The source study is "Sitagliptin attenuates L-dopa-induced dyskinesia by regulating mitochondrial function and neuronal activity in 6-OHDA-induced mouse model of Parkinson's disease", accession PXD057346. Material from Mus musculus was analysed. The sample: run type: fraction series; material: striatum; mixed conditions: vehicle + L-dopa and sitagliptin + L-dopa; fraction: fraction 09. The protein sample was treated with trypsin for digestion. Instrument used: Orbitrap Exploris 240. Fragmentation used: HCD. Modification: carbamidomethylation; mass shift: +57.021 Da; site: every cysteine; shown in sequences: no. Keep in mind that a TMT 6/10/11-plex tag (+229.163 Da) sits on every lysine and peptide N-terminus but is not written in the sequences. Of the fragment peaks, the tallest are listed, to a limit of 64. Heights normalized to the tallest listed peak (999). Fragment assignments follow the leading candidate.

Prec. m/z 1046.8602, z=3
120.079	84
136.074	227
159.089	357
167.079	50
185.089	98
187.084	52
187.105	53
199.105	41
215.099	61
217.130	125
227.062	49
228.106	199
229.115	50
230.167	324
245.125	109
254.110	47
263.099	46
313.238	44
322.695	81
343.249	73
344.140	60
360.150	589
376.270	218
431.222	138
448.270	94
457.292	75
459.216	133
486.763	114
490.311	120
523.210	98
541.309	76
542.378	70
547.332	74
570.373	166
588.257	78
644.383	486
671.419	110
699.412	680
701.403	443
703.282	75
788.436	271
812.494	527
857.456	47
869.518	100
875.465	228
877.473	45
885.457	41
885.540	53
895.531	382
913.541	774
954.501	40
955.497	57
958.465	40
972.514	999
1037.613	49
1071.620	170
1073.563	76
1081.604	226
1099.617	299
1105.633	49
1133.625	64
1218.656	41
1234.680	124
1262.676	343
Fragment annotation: 972.514 = y8, 913.541 = b6, 699.412 = b4, 360.150 = internal-PFD, 812.494 = b5, 644.383 = y4, 701.403 = y5, 895.531 = b6-H2O, 159.089 = immonium W, 1262.676 = b8, 230.167 = tag ion, 1099.617 = b7, 788.436 = y6, 875.465 = y7, 136.074 = immonium Y, 1081.604 = b7-H2O, 376.270 = y1, 1071.620 = a7, 570.373 = b3, 459.216 = internal-PFDV, 217.130 = internal-PF-CO, 1234.680 = a8, 490.311 = y2, 486.763 = y8(2+), 671.419 = a4, 245.125 = internal-PF, 523.210 = internal-YPFD, 185.089 = internal-PS, 120.079 = immonium F, 322.695 = y4(2+), 588.257 = internal-PFDVE, 1073.563 = y9, 457.292 = b2, 703.282 = internal-PFDVED, 547.332 = y3, 343.249 = b1, 542.378 = a3, 215.099 = internal-DV, 344.140 = internal-DVE, 955.497 = y8-NH3, 187.105 = internal-DV-CO, 167.079 = internal-PS-H2O, 229.115 = internal-VE, 857.456 = y7-H2O, 263.099 = internal-FD, 199.105 = internal-TP, 954.501 = y8-H2O
Possible peptides:
1. LNLEITWYPFDVEDTTPSSGPGNK	confident
Modifications: only the fixed ones
Elemental formula: C137[13C]8H218N30[15N]2O45
Mass error: -11.9 ppm
Explained intensity: 89%
Cleavages seen: 17 of 23
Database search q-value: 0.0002
Protein match: Rho family-interacting cell polarization regulator 2 (Ripor2, Q80U16)
Protein positions: 334-357
Neutral mass: 3137.559 Da
Residues whose order the peaks leave open: P9-T15